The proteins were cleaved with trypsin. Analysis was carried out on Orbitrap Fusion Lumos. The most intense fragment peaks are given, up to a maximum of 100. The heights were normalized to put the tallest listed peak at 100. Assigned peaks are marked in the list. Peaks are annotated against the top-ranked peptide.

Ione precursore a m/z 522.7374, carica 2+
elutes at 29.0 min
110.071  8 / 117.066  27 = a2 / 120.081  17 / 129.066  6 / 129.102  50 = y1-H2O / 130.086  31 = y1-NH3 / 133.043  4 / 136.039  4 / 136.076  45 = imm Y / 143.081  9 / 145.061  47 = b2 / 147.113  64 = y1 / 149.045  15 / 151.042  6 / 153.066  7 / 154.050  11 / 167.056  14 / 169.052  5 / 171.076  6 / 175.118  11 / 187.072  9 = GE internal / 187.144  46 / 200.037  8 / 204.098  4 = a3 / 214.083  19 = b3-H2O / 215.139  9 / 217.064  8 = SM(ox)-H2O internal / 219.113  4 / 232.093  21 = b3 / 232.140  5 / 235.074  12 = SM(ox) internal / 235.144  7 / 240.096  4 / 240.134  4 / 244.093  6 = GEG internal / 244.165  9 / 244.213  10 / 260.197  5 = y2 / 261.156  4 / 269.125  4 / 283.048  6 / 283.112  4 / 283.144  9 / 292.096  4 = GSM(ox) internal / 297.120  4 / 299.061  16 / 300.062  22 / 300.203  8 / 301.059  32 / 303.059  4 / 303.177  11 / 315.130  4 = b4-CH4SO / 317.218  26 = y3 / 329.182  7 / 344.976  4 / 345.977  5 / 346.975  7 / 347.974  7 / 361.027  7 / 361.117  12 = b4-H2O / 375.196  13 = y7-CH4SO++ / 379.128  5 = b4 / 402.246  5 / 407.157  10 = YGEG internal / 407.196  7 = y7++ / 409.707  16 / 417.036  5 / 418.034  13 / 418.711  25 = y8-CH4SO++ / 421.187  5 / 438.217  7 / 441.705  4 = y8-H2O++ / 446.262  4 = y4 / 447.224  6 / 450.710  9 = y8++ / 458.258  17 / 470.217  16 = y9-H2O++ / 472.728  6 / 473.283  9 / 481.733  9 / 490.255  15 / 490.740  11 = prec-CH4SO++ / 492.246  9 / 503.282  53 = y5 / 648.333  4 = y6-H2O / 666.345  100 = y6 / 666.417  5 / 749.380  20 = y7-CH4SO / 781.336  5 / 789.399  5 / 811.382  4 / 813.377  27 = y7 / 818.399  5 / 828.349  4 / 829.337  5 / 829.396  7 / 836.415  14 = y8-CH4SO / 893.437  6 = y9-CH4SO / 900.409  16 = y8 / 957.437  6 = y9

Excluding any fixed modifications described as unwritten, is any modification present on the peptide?
Yes, list oxidation on M4.

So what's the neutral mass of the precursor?
(m/z − 1.00728) × 2 = 1043.460 Da.

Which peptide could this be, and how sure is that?
SGSM(ox)YGEGIK, secure

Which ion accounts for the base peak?
mz=666.345; ion=y6; description=the last 6 residues (YGEGIK), charge 1+

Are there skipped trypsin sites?
No missed sites.

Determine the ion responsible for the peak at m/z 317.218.
The annotation at m/z 317.218 is y3, which stands for the last 3 residues (GIK), charge 1+.

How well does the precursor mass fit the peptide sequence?
The expected m/z is 522.7370, making the error +0.8 ppm.